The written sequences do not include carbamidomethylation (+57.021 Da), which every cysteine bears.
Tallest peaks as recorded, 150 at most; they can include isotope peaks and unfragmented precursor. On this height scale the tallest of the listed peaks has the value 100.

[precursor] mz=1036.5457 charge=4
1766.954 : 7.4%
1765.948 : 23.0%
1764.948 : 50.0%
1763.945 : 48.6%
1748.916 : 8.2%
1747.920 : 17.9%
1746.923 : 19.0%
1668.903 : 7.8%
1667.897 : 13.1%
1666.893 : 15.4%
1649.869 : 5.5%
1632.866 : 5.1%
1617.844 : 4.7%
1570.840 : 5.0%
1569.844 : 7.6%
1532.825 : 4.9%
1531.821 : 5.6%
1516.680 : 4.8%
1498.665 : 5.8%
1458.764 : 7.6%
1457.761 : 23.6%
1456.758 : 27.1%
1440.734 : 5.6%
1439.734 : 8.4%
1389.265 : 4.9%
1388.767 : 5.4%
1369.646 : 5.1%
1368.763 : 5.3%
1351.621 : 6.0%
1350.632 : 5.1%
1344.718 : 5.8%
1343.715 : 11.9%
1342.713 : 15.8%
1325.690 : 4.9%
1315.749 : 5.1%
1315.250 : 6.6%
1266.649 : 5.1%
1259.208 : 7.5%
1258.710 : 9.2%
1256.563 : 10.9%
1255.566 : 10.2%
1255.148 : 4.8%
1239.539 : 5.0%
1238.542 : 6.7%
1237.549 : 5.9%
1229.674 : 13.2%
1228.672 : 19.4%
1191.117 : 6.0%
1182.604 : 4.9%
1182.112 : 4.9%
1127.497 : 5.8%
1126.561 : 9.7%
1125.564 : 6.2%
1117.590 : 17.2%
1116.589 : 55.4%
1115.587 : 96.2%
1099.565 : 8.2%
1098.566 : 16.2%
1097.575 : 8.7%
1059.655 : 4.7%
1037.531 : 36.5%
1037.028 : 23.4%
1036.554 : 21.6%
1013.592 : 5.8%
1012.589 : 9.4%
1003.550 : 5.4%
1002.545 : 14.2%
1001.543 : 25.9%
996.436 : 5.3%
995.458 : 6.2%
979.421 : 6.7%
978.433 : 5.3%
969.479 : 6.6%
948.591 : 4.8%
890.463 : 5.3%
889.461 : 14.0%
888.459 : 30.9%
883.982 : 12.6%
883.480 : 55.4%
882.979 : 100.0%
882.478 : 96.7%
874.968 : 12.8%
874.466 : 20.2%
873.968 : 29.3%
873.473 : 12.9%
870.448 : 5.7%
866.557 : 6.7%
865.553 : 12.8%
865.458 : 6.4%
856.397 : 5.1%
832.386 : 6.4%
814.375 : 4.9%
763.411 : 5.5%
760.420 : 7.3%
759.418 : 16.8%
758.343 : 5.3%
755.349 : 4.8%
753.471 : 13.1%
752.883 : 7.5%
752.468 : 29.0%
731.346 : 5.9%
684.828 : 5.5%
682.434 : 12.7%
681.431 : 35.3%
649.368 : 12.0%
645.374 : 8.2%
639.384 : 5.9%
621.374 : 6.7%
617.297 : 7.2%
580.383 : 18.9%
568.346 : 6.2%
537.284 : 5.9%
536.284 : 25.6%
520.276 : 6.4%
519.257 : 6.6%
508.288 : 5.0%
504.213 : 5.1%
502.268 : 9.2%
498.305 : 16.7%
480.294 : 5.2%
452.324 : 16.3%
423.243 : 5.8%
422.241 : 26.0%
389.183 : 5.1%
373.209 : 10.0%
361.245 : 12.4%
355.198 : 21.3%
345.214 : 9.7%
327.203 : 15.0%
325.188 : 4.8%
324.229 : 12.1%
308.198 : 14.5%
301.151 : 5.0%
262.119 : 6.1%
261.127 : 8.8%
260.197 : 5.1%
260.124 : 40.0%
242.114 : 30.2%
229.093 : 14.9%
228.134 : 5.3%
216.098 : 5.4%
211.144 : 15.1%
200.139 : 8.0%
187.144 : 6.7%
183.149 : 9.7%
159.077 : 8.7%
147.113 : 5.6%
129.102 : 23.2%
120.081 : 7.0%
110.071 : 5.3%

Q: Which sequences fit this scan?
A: TGTIFNNTYDQLM[+15.9949]IATGAKPIIPPINNINLENFHTLK, 0.99

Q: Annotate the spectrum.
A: imm(H) = 110.071, imm(F) = 120.081, y1-H2O = 129.102, y1 = 147.113, b2 = 159.077, int PI-CO = 183.149, int AK = 200.139, int PI = 211.144, int NT = 216.098, int IN = 228.134, int NN = 229.093, b3-H2O = 242.114, b3 = 260.124, y2 = 260.197, int LM[+15.9949] = 261.127, int FN = 262.119, int ATGA = 301.151, int IPP = 308.198, int PII = 324.229, int PIN = 325.188, a4 = 345.214, b4-H2O = 355.198, y3 = 361.245, b4 = 373.209, int QLM[+15.9949] = 389.183, int PPIN = 422.241, int PPIN 13C = 423.243, int KPII = 452.324, y4-H2O = 480.294, y4 = 498.305, b5-H2O = 502.268, int DQLM[+15.9949] = 504.213, b5 = 520.276, int PPINN = 536.284, int PPINN 13C = 537.284, b6-NH3 = 617.297, y5 = 645.374, int PPINNI = 649.368, y6 = 759.418, y6 13C = 760.420, b8-NH3 = 832.386, y7-H2O = 870.448, y15-H2O²⁺ = 873.473, y15-NH3²⁺ = 873.968, y15-NH3²⁺ 13C = 874.466, y15-NH3²⁺ 13C2 = 874.968, y15²⁺ = 882.478, y15²⁺ 13C = 882.979, y15²⁺ 13C2 = 883.480, y15²⁺ 13C3 = 883.982, y7 = 888.459, y7 13C = 889.461, y7 13C2 = 890.463, b9-NH3 = 995.458, y8 = 1001.543, y8 13C = 1002.545, y8 13C2 = 1003.550, precursor⁴⁺ = 1036.554, y9-H2O = 1097.575, y9-NH3 = 1098.566, y9-NH3 13C = 1099.565, y9 = 1115.587, y9 13C = 1116.589, y9 13C2 = 1117.590, b21-NH3²⁺ = 1125.564, b10 = 1127.497, b22-NH3²⁺ = 1182.112, b22-NH3²⁺ 13C = 1182.604, y10 = 1228.672, y10 13C = 1229.674, b11-H2O = 1237.549, b11-NH3 = 1238.542, b11-NH3 13C = 1239.539, b11 = 1255.566, b11 13C = 1256.563, y11-NH3 = 1325.690, y11 = 1342.713, y11 13C = 1343.715, y11 13C2 = 1344.718, b12-H2O = 1350.632, b12-NH3 = 1351.621, y12-NH3 = 1439.734, y12-NH3 13C = 1440.734, y12 = 1456.758, y12 13C = 1457.761, y12 13C2 = 1458.764, b13-NH3 = 1498.665, y13 = 1569.844, y13 13C = 1570.840, y14-NH3 = 1649.869, y14 = 1666.893, y14 13C = 1667.897, y14 13C2 = 1668.903, y15-NH3 = 1746.923, y15-NH3 13C = 1747.920, y15-NH3 13C2 = 1748.916, y15 = 1763.945, y15 13C = 1764.948, y15 13C2 = 1765.948, y15 13C3 = 1766.954

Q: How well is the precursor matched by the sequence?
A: The theoretical m/z is 1036.5450, which gives an error of +0.6 ppm.

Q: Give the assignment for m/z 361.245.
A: That peak, m/z 361.245, is y3: the last 3 residues (TLK), charge 1+.

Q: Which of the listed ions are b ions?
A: b2, b3, b4, b5, b10 and b11.